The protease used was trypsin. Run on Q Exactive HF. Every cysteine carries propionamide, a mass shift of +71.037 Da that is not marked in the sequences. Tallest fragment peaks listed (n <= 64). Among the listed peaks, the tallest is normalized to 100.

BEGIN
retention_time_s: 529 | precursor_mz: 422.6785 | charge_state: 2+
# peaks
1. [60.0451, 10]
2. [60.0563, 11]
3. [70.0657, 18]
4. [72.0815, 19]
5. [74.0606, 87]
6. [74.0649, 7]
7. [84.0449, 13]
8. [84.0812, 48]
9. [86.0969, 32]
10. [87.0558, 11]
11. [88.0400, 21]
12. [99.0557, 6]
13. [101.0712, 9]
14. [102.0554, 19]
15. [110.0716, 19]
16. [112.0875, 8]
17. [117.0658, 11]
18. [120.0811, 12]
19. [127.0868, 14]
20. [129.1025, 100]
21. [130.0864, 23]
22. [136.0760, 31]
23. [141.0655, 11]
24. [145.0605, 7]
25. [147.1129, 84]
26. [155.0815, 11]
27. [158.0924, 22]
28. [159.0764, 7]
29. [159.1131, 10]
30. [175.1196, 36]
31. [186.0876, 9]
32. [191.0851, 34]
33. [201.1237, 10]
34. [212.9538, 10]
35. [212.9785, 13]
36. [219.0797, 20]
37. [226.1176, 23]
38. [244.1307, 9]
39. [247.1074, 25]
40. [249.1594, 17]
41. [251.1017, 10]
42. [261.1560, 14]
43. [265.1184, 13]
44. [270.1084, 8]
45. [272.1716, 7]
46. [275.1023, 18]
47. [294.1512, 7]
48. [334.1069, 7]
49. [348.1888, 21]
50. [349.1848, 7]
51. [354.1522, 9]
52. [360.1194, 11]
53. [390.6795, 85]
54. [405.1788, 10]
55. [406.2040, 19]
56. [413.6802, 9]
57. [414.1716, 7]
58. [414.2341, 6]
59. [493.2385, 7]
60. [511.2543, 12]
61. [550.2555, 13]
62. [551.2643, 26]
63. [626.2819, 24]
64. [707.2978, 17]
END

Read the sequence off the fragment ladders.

At charge 2+, a precursor m/z of 422.6785 gives a neutral mass of 843.342 Da.

Series: y; read from: C-terminus; start: water plus a proton (19.018):
y1 147.1129: +128.0951 = K
y2 261.1560: +114.0431 = N
y3 348.1888: +87.0328 = S
y4 511.2543: +163.0655 = Y
y5 626.2819: +115.0276 = D
Mass difference, last y ion to MH+: 218.07 = a gap (could be A + M(+15.99), or M + S, in either order)

We read the b series from the N-terminus, starting from a proton (1.007):
b2 219.0797: +218.0724 = a gap (could be A + M(+15.99), or M + S, in either order)
b3 334.1069: +115.0272 = D

That gives (218.0724 Da)DYSNK; these steps do not settle the rest.

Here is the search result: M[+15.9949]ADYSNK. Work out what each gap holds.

- M[+15.9949]A: calculated 218.073, observed 218.0724
Its calculated mass is 843.343 Da, and the precursor gives 843.342.

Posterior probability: 99%
Labelled peaks:
147.1129  y1
261.1560  y2
348.1888  y3
511.2543  y4
626.2819  y5
219.0797  b2
334.1069  b3
129.1025  y1-H2O
130.0864  y1-NH3
244.1307  y2-NH3
493.2385  y4-H2O
155.0815  b2-CH4SO
270.1084  b3-CH4SO
191.0851  a2
390.6795  p-CH4SO++
60.0451  immonium S
84.0812  immonium K-NH3
87.0558  immonium N
88.0400  immonium D
136.0760  immonium Y